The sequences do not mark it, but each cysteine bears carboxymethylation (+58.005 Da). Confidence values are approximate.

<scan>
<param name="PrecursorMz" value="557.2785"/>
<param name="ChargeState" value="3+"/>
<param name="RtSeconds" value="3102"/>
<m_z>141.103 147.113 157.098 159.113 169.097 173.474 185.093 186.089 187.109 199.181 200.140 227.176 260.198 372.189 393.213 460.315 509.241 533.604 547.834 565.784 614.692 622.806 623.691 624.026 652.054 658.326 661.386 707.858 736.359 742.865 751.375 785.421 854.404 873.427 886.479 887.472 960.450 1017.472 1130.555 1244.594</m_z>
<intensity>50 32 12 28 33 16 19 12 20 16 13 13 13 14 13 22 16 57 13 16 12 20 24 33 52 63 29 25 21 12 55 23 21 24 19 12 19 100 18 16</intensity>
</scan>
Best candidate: APSVANIGSHCDLSLK (prob. 0.99)
PTMs: only the fixed ones
Chemical formula: C70H116N20O25S
Calculated monoisotopic mass: 1668.8141 Da
Matched intensity: 70%
Bond coverage: 13 of 15
Taxon: Mus musculus
Interpreted peaks:
141.103,a2
147.113,y1
157.098,int. PS-CO
159.113,int. SV-CO
169.097,b2
185.093,int. PS
186.089,int. AN
187.109,int. SV
260.198,y2
372.189,int. SVAN
460.315,y4
509.241,y9²⁺
533.604,y15³⁺
565.784,y10²⁺
622.806,y11²⁺
658.326,y12²⁺
707.858,y13²⁺
736.359,y6
742.865,y14-NH3²⁺
751.375,y14²⁺
873.427,y7
960.450,y8
1017.472,y9
1130.555,y10
1244.594,y11

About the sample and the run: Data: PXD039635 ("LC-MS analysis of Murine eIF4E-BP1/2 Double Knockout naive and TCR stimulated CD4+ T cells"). The origin of the sample is Mus musculus. Recorded for this sample: material: CD4+ T cells. Proteolysis was carried out with trypsin. Measurements were performed with Orbitrap Fusion as the instrument.